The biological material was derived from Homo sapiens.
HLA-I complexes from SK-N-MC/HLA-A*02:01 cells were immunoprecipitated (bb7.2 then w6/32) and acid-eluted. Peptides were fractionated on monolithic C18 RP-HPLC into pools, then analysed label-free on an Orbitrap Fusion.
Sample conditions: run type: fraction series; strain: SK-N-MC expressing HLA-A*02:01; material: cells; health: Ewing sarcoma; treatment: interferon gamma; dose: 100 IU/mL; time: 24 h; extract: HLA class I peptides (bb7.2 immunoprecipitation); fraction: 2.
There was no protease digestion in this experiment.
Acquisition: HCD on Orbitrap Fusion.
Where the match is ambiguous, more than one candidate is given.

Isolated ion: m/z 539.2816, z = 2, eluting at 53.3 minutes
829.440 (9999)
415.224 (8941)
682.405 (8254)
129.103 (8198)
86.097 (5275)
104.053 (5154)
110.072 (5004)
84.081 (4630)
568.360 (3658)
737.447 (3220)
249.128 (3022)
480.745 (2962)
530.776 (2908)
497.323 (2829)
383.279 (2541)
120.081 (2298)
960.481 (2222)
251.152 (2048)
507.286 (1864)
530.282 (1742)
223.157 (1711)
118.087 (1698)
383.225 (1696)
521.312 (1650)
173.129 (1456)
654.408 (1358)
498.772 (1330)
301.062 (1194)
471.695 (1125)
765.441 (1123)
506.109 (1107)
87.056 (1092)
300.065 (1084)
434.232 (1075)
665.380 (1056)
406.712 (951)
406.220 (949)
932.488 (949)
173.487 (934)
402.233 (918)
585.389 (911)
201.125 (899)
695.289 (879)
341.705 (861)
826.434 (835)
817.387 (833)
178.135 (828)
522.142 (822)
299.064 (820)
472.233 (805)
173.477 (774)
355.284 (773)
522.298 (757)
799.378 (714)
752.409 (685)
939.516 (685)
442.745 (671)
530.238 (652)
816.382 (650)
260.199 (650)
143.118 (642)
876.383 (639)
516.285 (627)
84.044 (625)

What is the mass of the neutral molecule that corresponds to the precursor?
1076.549 Da, the result of (m/z minus 1.00728) times 2.

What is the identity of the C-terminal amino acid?
V = valine.

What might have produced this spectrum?
RLINANM[Oxidation]MV [almost certain]

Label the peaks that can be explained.
829.440 [b7], 415.224 [b7(2+)], 682.405 [b6], 86.097 [imm(L/I)], 104.053 [imm(M)], 568.360 [b5], 249.128 [y2], 480.745 [b8(2+)], 530.776 [prec-NH3(2+)], 497.323 [b4], 383.279 [b3], 960.481 [b8], 507.286 [prec-CH4SO(2+)], 530.282 [prec-H2O(2+)], 118.087 [y1], 654.408 [a6], 765.441 [b7-CH4SO], 87.056 [imm(N)], 665.380 [b6-NH3], 406.712 [b7-NH3(2+)], 406.220 [b7-H2O(2+)], 932.488 [a8], 695.289 [y6], 341.705 [b6(2+)], 472.233 [b8-NH3(2+)], 355.284 [a3]

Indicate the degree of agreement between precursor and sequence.
m/z calculated: 539.2808. Resulting error: +1.5 ppm.

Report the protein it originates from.
26S proteasome non-ATPase regulatory subunit 14 (PSMD14, O00487), residues 161 to 169.

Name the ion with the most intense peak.
The ion at m/z 829.440 is b7, corresponding to the first 7 residues (RLINANM), charge 1+.

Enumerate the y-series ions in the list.
y1, y2 and y6.